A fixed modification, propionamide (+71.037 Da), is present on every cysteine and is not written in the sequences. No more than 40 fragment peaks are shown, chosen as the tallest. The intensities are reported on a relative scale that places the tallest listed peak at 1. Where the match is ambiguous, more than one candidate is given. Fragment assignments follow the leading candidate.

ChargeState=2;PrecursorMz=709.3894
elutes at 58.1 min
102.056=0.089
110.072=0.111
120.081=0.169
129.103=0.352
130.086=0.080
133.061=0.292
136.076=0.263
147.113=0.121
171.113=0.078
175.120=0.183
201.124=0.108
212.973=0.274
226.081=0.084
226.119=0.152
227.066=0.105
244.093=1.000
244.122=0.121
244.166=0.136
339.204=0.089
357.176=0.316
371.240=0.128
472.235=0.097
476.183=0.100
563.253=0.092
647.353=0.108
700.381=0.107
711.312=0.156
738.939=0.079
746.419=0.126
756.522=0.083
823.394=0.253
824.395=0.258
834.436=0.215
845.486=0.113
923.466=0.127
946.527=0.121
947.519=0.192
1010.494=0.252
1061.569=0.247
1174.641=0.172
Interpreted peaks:
175.120  y1+ +R
371.240  y3+ +PV
647.353  y5+ +EF
746.419  y6+ +V
845.486  y7+ +V
946.527  y8+ +T
1061.569  y9+ +D
1174.641  y10+ +L
472.235  b4+
226.119  b2-H2O+
339.204  b3-H2O+
700.381  p-H2O++
102.056  imm. E
120.081  imm. F
Plausible peptides:
1. DKLDTVVEFPVR | 99%
Theoretical neutral mass: 1416.7613 Da
Precursor error: +2.1 ppm
Matched intensity: 27%
Taxon: Bos taurus
Precursor neutral mass: 1416.764 Da

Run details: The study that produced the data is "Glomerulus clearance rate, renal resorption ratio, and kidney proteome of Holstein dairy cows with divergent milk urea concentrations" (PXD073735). The sample was taken from Bos taurus. The sample: strain: German Holstein; material: kidney cortex and medulla; medium: total mixed ration, 15% crude protein. The digest was prepared with trypsin. Measured on Q Exactive HF.